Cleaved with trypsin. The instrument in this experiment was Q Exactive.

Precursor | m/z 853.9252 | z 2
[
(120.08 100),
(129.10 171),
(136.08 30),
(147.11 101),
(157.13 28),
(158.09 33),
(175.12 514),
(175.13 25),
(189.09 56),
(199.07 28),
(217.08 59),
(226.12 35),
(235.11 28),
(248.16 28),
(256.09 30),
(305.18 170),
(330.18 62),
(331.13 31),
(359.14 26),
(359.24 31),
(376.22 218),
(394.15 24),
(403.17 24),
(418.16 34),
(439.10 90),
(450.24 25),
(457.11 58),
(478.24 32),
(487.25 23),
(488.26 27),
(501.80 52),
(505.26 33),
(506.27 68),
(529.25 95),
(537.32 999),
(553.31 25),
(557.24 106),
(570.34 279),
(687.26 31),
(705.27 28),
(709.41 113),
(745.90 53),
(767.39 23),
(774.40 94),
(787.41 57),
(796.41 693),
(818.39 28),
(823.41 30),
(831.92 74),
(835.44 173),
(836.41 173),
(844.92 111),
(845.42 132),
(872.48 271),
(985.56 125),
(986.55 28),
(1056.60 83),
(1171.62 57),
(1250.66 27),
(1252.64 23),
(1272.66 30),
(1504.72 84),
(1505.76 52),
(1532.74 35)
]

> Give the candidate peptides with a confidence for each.
DTGGSTDAIYRPNAIR
Probability: 99%
Lower-ranked matches: n/a

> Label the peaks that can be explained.
* 175.12 = y_1
* 359.24 = y_3
* 570.34 = y_5
* 501.80 = y_8++
* 537.32 = y_9++
* 745.90 = y_14++
* 796.41 = y_15++
* 217.08 = b_2
* 331.13 = b_4
* 418.16 = b_5
* 705.27 = b_8
* 1532.74 = b_15
* 158.09 = y_1-NH3
* 553.31 = y_5-NH3
* 709.41 = y_6-NH3
* 872.48 = y_7-NH3
* 985.56 = y_8-NH3
* 1056.60 = y_9-NH3
* 1171.62 = y_10-NH3
* 1272.66 = y_11-NH3
* 787.41 = y_15-H2O++
* 199.07 = b_2-H2O
* 256.09 = b_3-H2O
* 687.26 = b_8-H2O
* 189.09 = a_2
* 844.92 = precursor-H2O++
* 845.42 = precursor-NH3++
* 136.08 = immonium Y

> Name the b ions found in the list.
b2, b4, b5, b8 and b15.

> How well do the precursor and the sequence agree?
Error -1.5 ppm vs. calculated m/z 853.9265.

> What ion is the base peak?
m/z 537.32 is assigned as y_9++, that is, the last 9 residues (AIYRPNAIR), charge 2+.

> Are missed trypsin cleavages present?
The peptide contains none.